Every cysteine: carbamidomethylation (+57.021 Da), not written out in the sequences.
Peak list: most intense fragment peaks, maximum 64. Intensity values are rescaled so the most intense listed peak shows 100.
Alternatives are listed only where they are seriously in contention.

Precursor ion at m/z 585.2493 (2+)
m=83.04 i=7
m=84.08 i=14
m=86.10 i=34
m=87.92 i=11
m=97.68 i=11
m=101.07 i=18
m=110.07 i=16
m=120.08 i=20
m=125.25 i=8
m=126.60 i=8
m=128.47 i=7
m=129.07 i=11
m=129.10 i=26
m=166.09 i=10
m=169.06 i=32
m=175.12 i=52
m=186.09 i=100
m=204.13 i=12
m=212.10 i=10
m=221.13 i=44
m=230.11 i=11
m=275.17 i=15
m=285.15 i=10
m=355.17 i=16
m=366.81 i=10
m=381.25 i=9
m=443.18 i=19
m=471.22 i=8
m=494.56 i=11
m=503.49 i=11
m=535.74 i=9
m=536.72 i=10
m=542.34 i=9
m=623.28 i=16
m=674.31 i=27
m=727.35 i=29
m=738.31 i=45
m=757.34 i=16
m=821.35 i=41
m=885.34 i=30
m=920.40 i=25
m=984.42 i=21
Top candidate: GQVM[+15.9949]DEATM[+15.9949]R
Match confidence: very high
Other contenders: -
Calculated mass: 1168.4853 Da
Mass error: -1.0 ppm
Explained intensity: 48%
Bonds covered: 5 of 9
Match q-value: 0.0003
Stretches of unproven order: G1-Q2, E6-M9
Peak labels: y1 175.12; y5 623.28; y6 738.31; y7 885.34; y7++ 443.18; y8 984.42; b2 186.09; b3 285.15; y6-CH4SO 674.31; y7-CH4SO 821.35; b2-NH3 169.06; immonium Q 101.07

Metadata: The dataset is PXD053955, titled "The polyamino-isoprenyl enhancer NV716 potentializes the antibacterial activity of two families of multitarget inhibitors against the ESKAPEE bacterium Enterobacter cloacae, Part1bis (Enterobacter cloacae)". The sample comes from Enterobacter cloacae. Experimental condition: strain: ATCC 23355; material: cell lysate; extract: streptavidin enrichment of click-labelled proteins. Protein digestion was performed with trypsin. Acquisition was done on Q Exactive Plus. Note that fragments of known charge are reported as if singly charged.